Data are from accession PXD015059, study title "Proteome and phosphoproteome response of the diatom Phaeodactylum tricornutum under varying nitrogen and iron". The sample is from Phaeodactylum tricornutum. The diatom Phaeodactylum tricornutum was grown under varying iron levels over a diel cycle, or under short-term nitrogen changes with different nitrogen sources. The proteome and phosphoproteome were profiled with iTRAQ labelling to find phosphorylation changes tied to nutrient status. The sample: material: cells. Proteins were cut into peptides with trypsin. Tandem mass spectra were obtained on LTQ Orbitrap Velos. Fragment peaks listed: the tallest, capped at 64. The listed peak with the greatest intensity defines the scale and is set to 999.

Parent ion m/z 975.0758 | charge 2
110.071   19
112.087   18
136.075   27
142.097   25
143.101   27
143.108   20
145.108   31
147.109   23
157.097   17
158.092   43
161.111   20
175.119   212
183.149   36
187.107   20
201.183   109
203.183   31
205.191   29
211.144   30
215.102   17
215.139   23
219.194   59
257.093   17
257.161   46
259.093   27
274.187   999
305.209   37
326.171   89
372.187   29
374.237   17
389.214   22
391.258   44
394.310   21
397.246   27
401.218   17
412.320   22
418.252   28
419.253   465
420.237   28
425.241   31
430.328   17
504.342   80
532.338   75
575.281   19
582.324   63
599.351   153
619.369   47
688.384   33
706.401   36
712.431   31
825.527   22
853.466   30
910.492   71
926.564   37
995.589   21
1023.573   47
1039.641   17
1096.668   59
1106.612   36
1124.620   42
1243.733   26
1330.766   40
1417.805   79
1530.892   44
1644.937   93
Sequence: (+304.21)-NLSSFGLTLIPLDVR
Conf.: secure, 99%
Modifications: an iTRAQ 8-plex tag on the N-terminus | Elemental formula: C82[13C]7H149N22[15N]O25 | Calculated mass: 1948.1300 Da | Backbone bonds with an ion: 13 of 14 | Measured neutral mass: 1948.137 Da
Ions assigned: 175.119: y1 | 274.187: y2 | 389.214: y3 | 599.351: y5 | 712.431: y6 | 825.527: y7 | 926.564: y8 | 1039.641: y9 | 1096.668: y10 | 1243.733: y11 | 1330.766: y12 | 1417.805: y13 | 1530.892: y14 | 419.253: b1 | 532.338: b2 | 619.369: b3 | 706.401: b4 | 853.466: b5 | 910.492: b6 | 1023.573: b7 | 1124.620: b8 | 158.092: y1-NH3 | 257.161: y2-NH3 | 372.187: y3-NH3 | 582.324: y5-NH3 | 688.384: b4-H2O | 1106.612: b8-H2O | 391.258: a1 | 504.342: a2 | 183.149: int(IP-CO) | 187.107: int(DV-CO) | 211.144: int(IP) | 215.102: int(DV) | 215.139: int(LT) | 326.171: int(PLD) | 425.241: int(PLDV) | 112.087: immonium R-NH3 | 305.209: cleaved tag